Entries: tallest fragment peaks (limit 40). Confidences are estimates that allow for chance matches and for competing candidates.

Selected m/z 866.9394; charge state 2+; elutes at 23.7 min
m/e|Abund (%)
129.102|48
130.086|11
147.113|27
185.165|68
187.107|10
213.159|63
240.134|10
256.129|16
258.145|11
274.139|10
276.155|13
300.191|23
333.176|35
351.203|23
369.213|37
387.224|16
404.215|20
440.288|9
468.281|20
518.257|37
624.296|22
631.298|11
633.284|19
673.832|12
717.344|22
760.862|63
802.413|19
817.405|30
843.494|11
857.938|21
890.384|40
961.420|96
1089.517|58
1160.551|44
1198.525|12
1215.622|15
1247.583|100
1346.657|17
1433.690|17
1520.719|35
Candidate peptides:
1. VLSSVSAKAEQDNAGEK (secure, 99%)
PTMs: none
Calculated mass: 1731.8639 Da
Precursor error: +0.2 ppm
Cleavages seen: 15 of 16
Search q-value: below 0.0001
Protein match: 14-3-3 domain-containing protein (ywhaq, A0A671YPV9)
Residues: 62-78
Measured neutral mass: 1731.864 Da
Interpreted peaks: y1-18 = 129.102; y1-17 = 130.086; y1 = 147.113; a2 = 185.165; internal-SV = 187.107; b2 = 213.159; internal-SSV-18 = 256.129; y2-18 = 258.145; internal-SSV = 274.139; y2 = 276.155; b3 = 300.191; y3 = 333.176; b4-18 = 369.213; b4 = 387.224; y4 = 404.215; b5-18 = 468.281; y5 = 518.257; y12^2 = 624.296; y6 = 633.284; y13^2 = 673.832; y14^2 = 717.344; y15^2 = 760.862; y16^2 = 817.405; b9 = 843.494; p-18^2 = 857.938; y8 = 890.384; y9 = 961.420; y10 = 1089.517; y11 = 1160.551; b12 = 1215.622; y12 = 1247.583; y13 = 1346.657; y14 = 1433.690; y15 = 1520.719

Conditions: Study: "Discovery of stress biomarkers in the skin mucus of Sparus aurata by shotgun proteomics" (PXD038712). Sample origin: Sparus aurata. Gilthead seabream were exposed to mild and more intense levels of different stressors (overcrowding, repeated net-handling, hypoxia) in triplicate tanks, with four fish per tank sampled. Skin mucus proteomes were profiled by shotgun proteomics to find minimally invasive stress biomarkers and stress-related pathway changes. Sample conditions: material: skin mucus; treatment: hypoxia. Proteolytic enzyme: trypsin. Run on Q Exactive.